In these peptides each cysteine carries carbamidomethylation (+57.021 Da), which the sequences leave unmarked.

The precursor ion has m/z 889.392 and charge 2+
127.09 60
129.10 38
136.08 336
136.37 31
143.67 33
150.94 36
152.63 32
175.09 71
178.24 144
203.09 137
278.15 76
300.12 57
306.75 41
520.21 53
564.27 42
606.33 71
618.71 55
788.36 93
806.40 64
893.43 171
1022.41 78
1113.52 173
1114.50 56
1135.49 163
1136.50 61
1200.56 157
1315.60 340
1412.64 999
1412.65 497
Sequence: AMYPN(deam)SGYSAETGGIMK - confident
Modifications: deamidation on N5; Backbone bonds with an ion: 9 of 16; Source protein: Uncharacterized protein C05D11.1-like (LOC113501061, A0A7E5WAX2); Residues whose order the peaks leave open: A1-M2, G7-Y8, A10-E11, T12-I15, M16-K17
Explained peaks:
129.10	y1-H2O
136.08	Imm-Y
175.09	a2
203.09	b2
278.15	y2
300.12	internal-PN(deam)S
606.33	y6
788.36	y15(2+)
806.40	y8
893.43	y9
1113.52	y11
1200.56	y12
1315.60	y13
1412.64	y14

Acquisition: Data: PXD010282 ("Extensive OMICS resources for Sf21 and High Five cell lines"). The study's record names Spodoptera frugiperda and Trichoplusia ni. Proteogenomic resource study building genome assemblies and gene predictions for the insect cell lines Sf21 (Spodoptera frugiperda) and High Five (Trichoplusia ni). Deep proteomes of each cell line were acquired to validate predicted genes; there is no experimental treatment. Recorded for this sample: strain: High Five; material: cells; extract: tryptic peptides, high pH reversed-phase prefractionated; method: MaxQuant Andromeda peak list, HCD FTMS. Digest: trypsin. Fragment peaks have been charge-reduced to 1+ wherever their charge could be determined.